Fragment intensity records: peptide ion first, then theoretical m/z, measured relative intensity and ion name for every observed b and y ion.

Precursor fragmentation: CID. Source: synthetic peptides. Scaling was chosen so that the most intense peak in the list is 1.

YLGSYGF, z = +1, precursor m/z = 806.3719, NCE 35
1. 277.155	0.11 [b2]
2. 334.176	0.07 [b3]
3. 386.171	0.29 [y3]
4. 421.208	0.32 [b4]
5. 473.203	0.11 [y4]
6. 530.225	0.53 [y5]
7. 584.271	1.00 [b5]
8. 641.293	0.38 [b6]
9. 643.309	0.07 [y6]

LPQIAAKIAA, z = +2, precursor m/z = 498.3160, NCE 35
1. 161.092	0.05 [y2]
2. 211.144	0.06 [b2]
3. 272.676	0.02 [y6++]
4. 274.176	0.03 [y3]
5. 339.203	0.14 [b3]
6. 361.732	0.02 [b7++]
7. 393.248	0.10 [y8++]
8. 402.271	0.12 [y4]
9. 418.274	0.07 [b8++]
10. 441.774	1.00 [y9++]
11. 452.287	0.19 [b4]
12. 453.792	0.33 [b9++]
13. 473.308	0.19 [y5]
14. 523.324	0.09 [b5]
15. 544.345	0.32 [y6]
16. 594.361	0.16 [b6]
17. 657.429	0.18 [y7]
18. 722.456	0.10 [b7]
19. 785.488	0.12 [y8]
20. 835.540	0.13 [b8]
21. 882.541	0.03 [y9]
22. 906.577	0.03 [b9]

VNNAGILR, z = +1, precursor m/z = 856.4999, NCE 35
1. 288.203	0.15 [y2]
2. 328.162	0.41 [b3]
3. 399.199	0.15 [b4]
4. 401.287	0.17 [y3]
5. 456.220	0.43 [b5]
6. 458.309	0.44 [y4]
7. 529.346	1.00 [y5]
8. 569.304	0.74 [b6]
9. 643.389	0.80 [y6]
10. 682.388	0.22 [b7]
11. 757.432	0.11 [y7]

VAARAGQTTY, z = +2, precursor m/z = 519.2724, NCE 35
1. 171.113	0.13 [b2]
2. 182.081	0.45 [y1]
3. 242.150	0.05 [b3]
4. 283.129	0.71 [y2]
5. 327.688	0.05 [b7++]
6. 378.212	0.11 [b8++]
7. 384.177	0.47 [y3]
8. 398.251	0.58 [b4]
9. 428.735	0.76 [b9++]
10. 434.220	0.08 [y8++]
11. 469.288	0.26 [b5]
12. 512.235	0.08 [y4]
13. 526.310	0.18 [b6]
14. 569.257	0.05 [y5]
15. 640.294	0.24 [y6]
16. 654.368	0.95 [b7]
17. 755.416	1.00 [b8]
18. 796.395	0.11 [y7]
19. 856.464	0.84 [b9]
20. 867.432	0.47 [y8]
21. 938.469	0.08 [y9]

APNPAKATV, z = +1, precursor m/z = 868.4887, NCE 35
1. 283.140	0.09 [b3]
2. 380.193	0.07 [b4]
3. 418.266	0.18 [y4]
4. 451.230	0.31 [b5]
5. 489.303	0.02 [y5]
6. 579.325	0.74 [b6]
7. 586.356	1.00 [y6]
8. 650.362	0.75 [b7]
9. 700.399	0.35 [y7]
10. 751.410	0.80 [b8]
11. 797.452	0.06 [y8]

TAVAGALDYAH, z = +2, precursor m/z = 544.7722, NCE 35
1. 173.092	0.15 [b2]
2. 227.114	0.16 [y2]
3. 272.160	0.30 [b3]
4. 343.198	0.30 [b4]
5. 345.166	0.03 [y6++]
6. 373.677	0.05 [y7++]
7. 390.177	0.09 [y3]
8. 400.219	0.10 [b5]
9. 409.196	0.02 [y8++]
10. 458.730	0.87 [y9++]
11. 471.256	0.57 [b6]
12. 494.248	0.08 [y10++]
13. 505.204	0.35 [y4]
14. 584.340	0.14 [b7]
15. 618.288	0.43 [y5]
16. 689.325	0.18 [y6]
17. 699.367	0.12 [b8]
18. 746.347	1.00 [y7]
19. 817.384	0.84 [y8]
20. 862.430	0.02 [b9]
21. 916.452	0.33 [y9]
22. 933.468	0.02 [b10]

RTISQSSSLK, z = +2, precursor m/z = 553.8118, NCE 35
1. 260.197	0.16 [y2]
2. 337.185	0.10 [b6++]
3. 347.229	0.10 [y3]
4. 371.240	0.13 [b3]
5. 424.217	0.03 [b8++]
6. 425.237	0.06 [y8++]
7. 434.261	0.13 [y4]
8. 458.272	0.13 [b4]
9. 475.761	0.06 [y9++]
10. 480.759	0.10 [b9++]
11. 521.293	0.74 [y5]
12. 586.331	0.26 [b5]
13. 649.352	0.06 [y6]
14. 673.363	0.19 [b6]
15. 736.384	0.10 [y7]
16. 760.395	0.26 [b7]
17. 847.427	0.61 [b8]
18. 849.468	0.03 [y8]
19. 950.515	0.10 [y9]
20. 960.511	1.00 [b9]

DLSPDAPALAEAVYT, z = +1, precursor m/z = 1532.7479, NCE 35
1. 767.357	0.04 [b8]
2. 880.441	0.10 [b9]
3. 934.488	0.14 [y9]
4. 951.478	0.11 [b10]
5. 1005.525	0.06 [y10]
6. 1080.521	0.12 [b11]
7. 1151.558	0.23 [b12]
8. 1217.605	0.28 [y12]
9. 1250.626	1.00 [b13]
10. 1304.637	0.11 [y13]
11. 1413.690	0.78 [b14]

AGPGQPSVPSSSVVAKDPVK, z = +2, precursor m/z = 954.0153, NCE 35
1. 283.140	0.05 [b4]
2. 343.234	0.09 [y3]
3. 411.199	0.10 [b5]
4. 458.261	0.03 [y4]
5. 508.251	0.01 [b6]
6. 586.356	0.02 [y5]
7. 595.283	0.02 [b7]
8. 607.343	0.02 [y12++]
9. 657.393	0.06 [y6]
10. 694.352	0.16 [b8]
11. 748.920	0.15 [y15++]
12. 756.461	0.07 [y7]
13. 782.902	0.03 [b17++]
14. 791.405	0.01 [b9]
15. 812.949	0.02 [y16++]
16. 831.428	0.03 [b18++]
17. 841.460	0.02 [y17++]
18. 855.530	0.02 [y8]
19. 878.437	0.03 [b10]
20. 880.963	0.07 [b19++]
21. 889.986	0.48 [y18++]
22. 918.497	0.06 [y19++]
23. 942.562	0.03 [y9]
24. 1029.594	0.01 [y10]
25. 1116.626	0.02 [y11]
26. 1151.569	0.02 [b13]
27. 1213.679	1.00 [y12]
28. 1250.638	0.04 [b14]
29. 1312.747	0.05 [y13]
30. 1321.675	0.02 [b15]
31. 1399.779	0.04 [y14]
32. 1449.770	0.04 [b16]
33. 1496.832	0.85 [y15]
34. 1564.797	0.19 [b17]
35. 1681.912	0.02 [y17]

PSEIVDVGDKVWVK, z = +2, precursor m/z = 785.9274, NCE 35
1. 246.181	0.06 [y2]
2. 314.135	0.33 [b3]
3. 416.240	0.04 [y7++]
4. 427.219	0.49 [b4]
5. 432.261	0.33 [y3]
6. 465.774	0.10 [y8++]
7. 523.287	0.12 [y9++]
8. 526.287	0.29 [b5]
9. 531.329	0.16 [y4]
10. 570.301	0.14 [b11++]
11. 572.822	0.14 [y10++]
12. 629.364	0.27 [y11++]
13. 641.314	0.75 [b6]
14. 659.424	0.59 [y5]
15. 663.340	0.35 [b12++]
16. 693.885	0.53 [y12++]
17. 712.875	0.27 [b13++]
18. 737.401	0.47 [y13++]
19. 740.383	0.49 [b7]
20. 774.451	0.27 [y6]
21. 797.404	0.04 [b8]
22. 831.472	0.73 [y7]
23. 912.431	0.43 [b9]
24. 930.541	0.88 [y8]
25. 1040.526	0.12 [b10]
26. 1045.568	1.00 [y9]
27. 1139.594	0.37 [b11]
28. 1144.636	0.84 [y10]
29. 1257.720	0.20 [y11]
30. 1325.674	0.35 [b12]
31. 1386.763	0.04 [y12]
32. 1424.742	0.49 [b13]
33. 1473.795	0.02 [y13]

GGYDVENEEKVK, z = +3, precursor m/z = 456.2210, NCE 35
1. 187.642	0.02 [y3++]
2. 278.114	0.05 [b3]
3. 374.276	0.05 [y3]
4. 393.140	0.07 [b4]
5. 438.227	0.19 [y7++]
6. 487.761	0.32 [y8++]
7. 492.209	0.04 [b5]
8. 503.319	0.01 [y4]
9. 545.275	0.57 [y9++]
10. 610.775	0.01 [b11++]
11. 626.806	1.00 [y10++]
12. 655.317	0.05 [y11++]

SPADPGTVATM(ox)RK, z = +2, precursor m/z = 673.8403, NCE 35
1. 256.129	0.04 [b3]
2. 371.156	0.62 [b4]
3. 440.239	0.03 [y8++]
4. 450.249	0.02 [y3]
5. 488.766	1.00 [y9++]
6. 546.279	0.06 [y10++]
7. 551.297	0.03 [y4]
8. 581.798	0.05 [y11++]
9. 600.788	0.03 [b12++]
10. 622.334	0.08 [y5]
11. 626.278	0.05 [b7]
12. 630.324	0.10 [y12++]
13. 721.403	0.06 [y6]
14. 725.346	0.05 [b8]
15. 796.384	0.02 [b9]
16. 822.450	0.01 [y7]
17. 879.472	0.03 [y8]
18. 976.524	0.79 [y9]
19. 1091.551	0.02 [y10]
20. 1162.589	0.02 [y11]
21. 1200.568	0.01 [b12]

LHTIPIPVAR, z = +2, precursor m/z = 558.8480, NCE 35
1. 175.119	0.01 [y1]
2. 246.156	0.01 [y2]
3. 251.150	0.42 [b2]
4. 352.198	0.15 [b3]
5. 436.274	0.01 [b8++]
6. 442.277	0.04 [y4]
7. 465.282	0.32 [b4]
8. 502.306	0.12 [y9++]
9. 652.414	1.00 [y6]
10. 675.419	0.04 [b6]
11. 765.498	0.24 [y7]
12. 866.546	0.76 [y8]
13. 871.540	0.01 [b8]
14. 942.577	0.01 [b9]